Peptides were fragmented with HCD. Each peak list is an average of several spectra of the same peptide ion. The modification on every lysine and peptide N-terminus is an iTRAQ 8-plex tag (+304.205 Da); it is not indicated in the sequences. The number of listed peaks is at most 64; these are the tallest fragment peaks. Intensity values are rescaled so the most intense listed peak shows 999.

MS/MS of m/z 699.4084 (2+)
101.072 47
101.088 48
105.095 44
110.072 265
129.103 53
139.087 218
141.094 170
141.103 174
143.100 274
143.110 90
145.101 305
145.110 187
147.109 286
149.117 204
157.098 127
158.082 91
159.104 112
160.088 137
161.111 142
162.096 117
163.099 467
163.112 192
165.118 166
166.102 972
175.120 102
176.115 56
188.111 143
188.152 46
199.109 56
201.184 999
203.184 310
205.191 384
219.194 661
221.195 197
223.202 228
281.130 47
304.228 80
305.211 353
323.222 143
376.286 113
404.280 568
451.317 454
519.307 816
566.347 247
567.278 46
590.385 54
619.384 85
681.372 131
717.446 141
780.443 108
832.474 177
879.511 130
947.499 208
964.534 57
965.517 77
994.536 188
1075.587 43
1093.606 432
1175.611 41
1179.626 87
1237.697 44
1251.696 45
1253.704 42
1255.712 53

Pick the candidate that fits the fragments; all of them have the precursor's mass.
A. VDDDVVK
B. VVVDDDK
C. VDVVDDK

VDVVDDK (C). Count of matched b and y ions: 6 for A, 8 for B and 11 for C.

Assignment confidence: 99%
Identified fragments: whole tag 305.211, a1 376.286, b1 404.280, y1 451.317, b2 519.307, y2 566.347, a3 590.385, y3 681.372, b4 717.446, y4 780.443, b5 832.474, y5 879.511, b6 947.499, y6 994.536